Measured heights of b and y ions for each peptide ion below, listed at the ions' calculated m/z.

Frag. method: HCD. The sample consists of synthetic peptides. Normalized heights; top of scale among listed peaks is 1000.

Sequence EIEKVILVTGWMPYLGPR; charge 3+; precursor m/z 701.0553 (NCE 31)
243.134 = 20 [b2], 272.172 = 20 [y2], 329.193 = 70 [y3]
351.700 = 170 [y6(2+)], 417.221 = 40 [y7(2+)], 442.277 = 70 [y4]
500.271 = 10 [b4], 599.340 = 30 [b5], 605.341 = 60 [y5]
702.393 = 1000 [y6], 712.424 = 50 [b6], 825.508 = 60 [b7]
833.434 = 190 [y7], 924.576 = 60 [b8], 1019.513 = 60 [y8]
1025.624 = 10 [b9], 1076.535 = 70 [y9], 1082.646 = 80 [b10]
1177.582 = 50 [y10], 1268.725 = 10 [b11]

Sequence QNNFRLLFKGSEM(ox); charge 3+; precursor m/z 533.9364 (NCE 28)
166.053 = 960 [y1], 243.109 = 110 [b2], 295.096 = 80 [y2]
330.664 = 50 [b5(2+)], 357.660 = 60 [y6(2+)], 382.128 = 20 [y3]
387.206 = 80 [b6(2+)], 414.202 = 60 [y7(2+)], 439.149 = 100 [y4]
443.748 = 60 [b7(2+)], 548.795 = 410 [y9(2+)], 567.244 = 200 [y5]
609.841 = 20 [b10(2+)], 622.329 = 430 [y10(2+)], 679.350 = 740 [y11(2+)]
714.313 = 1000 [y6], 717.878 = 140 [b12(2+)], 736.372 = 700 [y12(2+)]
827.397 = 210 [y7], 940.481 = 80 [y8], 1033.558 = 50 [b8]

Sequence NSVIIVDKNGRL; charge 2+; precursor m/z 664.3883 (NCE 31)
202.082 = 330 [b2], 301.151 = 810 [b3], 345.224 = 40 [y3]
401.233 = 60 [y7(2+)], 414.235 = 350 [b4], 457.775 = 180 [y8(2+)]
459.267 = 90 [y4], 514.317 = 160 [y9(2+)], 527.319 = 80 [b5]
563.851 = 120 [y10(2+)], 587.362 = 280 [y5], 607.367 = 110 [y11(2+)]
702.389 = 390 [y6], 801.458 = 750 [y7], 914.542 = 1000 [y8]
1027.626 = 810 [y9], 1126.694 = 120 [y10]

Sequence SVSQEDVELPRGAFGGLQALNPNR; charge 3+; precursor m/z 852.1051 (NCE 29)
175.119 = 60 [y1], 187.108 = 381 [b2], 274.140 = 83 [b3]
386.215 = 167 [y3], 402.198 = 36 [b4], 500.258 = 167 [y4]
531.241 = 71 [b5], 613.342 = 131 [y5], 646.268 = 24 [b6]
684.379 = 238 [y6], 745.336 = 24 [b7], 784.426 = 738 [y15(2+)]
812.437 = 143 [y7], 840.968 = 476 [y16(2+)], 905.490 = 714 [y17(2+)]
925.521 = 24 [y8], 955.024 = 524 [y18(2+)], 982.543 = 36 [y9]
1012.537 = 857 [y19(2+)], 1039.564 = 83 [y10], 1077.059 = 869 [y20(2+)]
1133.577 = 48 [b22(2+)], 1141.088 = 131 [y21(2+)], 1184.604 = 1000 [y22(2+)]
1186.633 = 48 [y11], 1240.617 = 24 [b11], 1314.691 = 36 [y13]
1368.675 = 24 [b13]

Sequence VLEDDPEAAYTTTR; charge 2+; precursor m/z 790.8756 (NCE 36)
175.119 = 60 [y1], 213.160 = 210 [b2], 276.167 = 30 [y2]
342.202 = 20 [b3], 377.214 = 40 [y3], 457.229 = 20 [b4]
478.262 = 90 [y4], 505.251 = 50 [y9(2+)], 572.256 = 10 [b5]
641.325 = 140 [y5], 712.362 = 170 [y6], 783.400 = 250 [y7]
912.442 = 110 [y8], 1009.495 = 1000 [y9], 1124.522 = 100 [y10]
1239.549 = 110 [y11], 1368.591 = 120 [y12]

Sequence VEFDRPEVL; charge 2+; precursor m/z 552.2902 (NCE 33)
132.102 = 90 [y1], 229.118 = 290 [b2], 231.170 = 30 [y2]
437.209 = 20 [b7(2+)], 457.266 = 30 [y4], 613.367 = 90 [y5]
647.315 = 30 [b5], 728.394 = 140 [y6], 744.367 = 80 [b6]
873.410 = 250 [b7], 875.462 = 1000 [y7], 972.479 = 60 [b8]
1004.505 = 310 [y8]

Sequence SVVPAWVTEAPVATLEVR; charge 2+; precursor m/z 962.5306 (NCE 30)
175.119 = 40 [y1], 187.108 = 320 [b2], 274.187 = 90 [y2]
286.176 = 100 [b3], 383.229 = 50 [b4], 403.230 = 30 [y3]
516.314 = 30 [y4], 617.362 = 50 [y5], 640.345 = 130 [b6]
688.399 = 60 [y6], 735.901 = 20 [y13(2+)], 739.414 = 70 [b7]
787.467 = 20 [y7], 819.946 = 360 [y15(2+)], 869.480 = 100 [y16(2+)]
884.520 = 990 [y8], 955.557 = 510 [y9], 1084.600 = 320 [y10]
1185.647 = 1000 [y11], 1284.716 = 510 [y12], 1470.795 = 150 [y13]
1541.832 = 60 [y14], 1638.885 = 170 [y15]

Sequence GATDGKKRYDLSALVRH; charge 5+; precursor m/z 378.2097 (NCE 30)
129.066 = 549 [b2], 156.077 = 99 [y1], 228.138 = 42 [y6(3+)]
298.187 = 183 [y5(2+)], 341.703 = 197 [y6(2+)], 398.245 = 99 [y7(2+)]
453.261 = 225 [y11(3+)], 489.262 = 99 [b9(2+)], 495.960 = 113 [y12(3+)]
514.967 = 1000 [y13(3+)], 553.309 = 944 [y14(3+)], 586.992 = 141 [y15(3+)]
595.367 = 732 [y5], 615.341 = 127 [y10(2+)], 679.389 = 563 [y11(2+)]
682.399 = 704 [y6], 743.436 = 70 [y12(2+)], 771.947 = 127 [y13(2+)]
795.484 = 253 [y7]